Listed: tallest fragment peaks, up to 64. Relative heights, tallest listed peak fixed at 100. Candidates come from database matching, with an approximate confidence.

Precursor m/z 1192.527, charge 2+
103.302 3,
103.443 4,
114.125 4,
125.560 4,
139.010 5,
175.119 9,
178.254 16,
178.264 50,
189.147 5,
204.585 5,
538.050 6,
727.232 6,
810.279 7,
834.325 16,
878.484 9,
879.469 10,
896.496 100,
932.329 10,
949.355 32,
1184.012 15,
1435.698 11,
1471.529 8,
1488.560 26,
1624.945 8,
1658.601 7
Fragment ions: y9 = 896.50, b7 = 949.36, b12 = 1488.56, b6 = 834.33, prec-NH3++ = 1184.01, y14 = 1435.70, b7-NH3 = 932.33, y9-NH3 = 879.47, y1 = 175.12, y9-H2O = 878.48, b12-NH3 = 1471.53
Top hit: RC[Carbamidomethyl]ELC[Carbamidomethyl]DDGYFGDPLGSNGPVR (low)

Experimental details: This sample is of Mus musculus origin. Sample details: material: heart. Proteolysis was carried out with trypsin. Instrument: Orbitrap Fusion Lumos, HCD.